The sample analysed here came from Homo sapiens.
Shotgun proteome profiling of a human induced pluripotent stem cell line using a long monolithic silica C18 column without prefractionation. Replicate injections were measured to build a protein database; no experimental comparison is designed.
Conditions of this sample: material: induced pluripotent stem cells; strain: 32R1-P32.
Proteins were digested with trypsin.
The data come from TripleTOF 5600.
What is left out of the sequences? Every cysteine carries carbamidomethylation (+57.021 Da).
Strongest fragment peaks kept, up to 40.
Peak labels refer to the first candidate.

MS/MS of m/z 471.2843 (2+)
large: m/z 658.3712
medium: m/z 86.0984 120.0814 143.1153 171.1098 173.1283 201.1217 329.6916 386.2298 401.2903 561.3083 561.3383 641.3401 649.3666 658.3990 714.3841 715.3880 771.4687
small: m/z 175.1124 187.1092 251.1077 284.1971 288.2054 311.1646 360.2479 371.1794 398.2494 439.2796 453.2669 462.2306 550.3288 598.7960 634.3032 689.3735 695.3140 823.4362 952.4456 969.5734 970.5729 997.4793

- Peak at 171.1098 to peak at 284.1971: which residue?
  Spacing 113.0873 -> leucine or isoleucine (L/I), residue mass 113.0841.

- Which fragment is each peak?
  86.0984  immonium L/I
143.1153  a2
171.1098  b2
284.1971  b3
288.2054  y2
329.6916  y5(2+)
386.2298  y6(2+)
401.2903  y3
561.3083  y4
641.3401  y5-NH3
658.3712  y5
771.4687  y6

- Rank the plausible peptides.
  {"GILPCLLR": "very high"}

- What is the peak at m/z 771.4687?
  m/z 771.4687 is labelled y6, which refers to the last 6 residues (LPCLLR), charge 1+.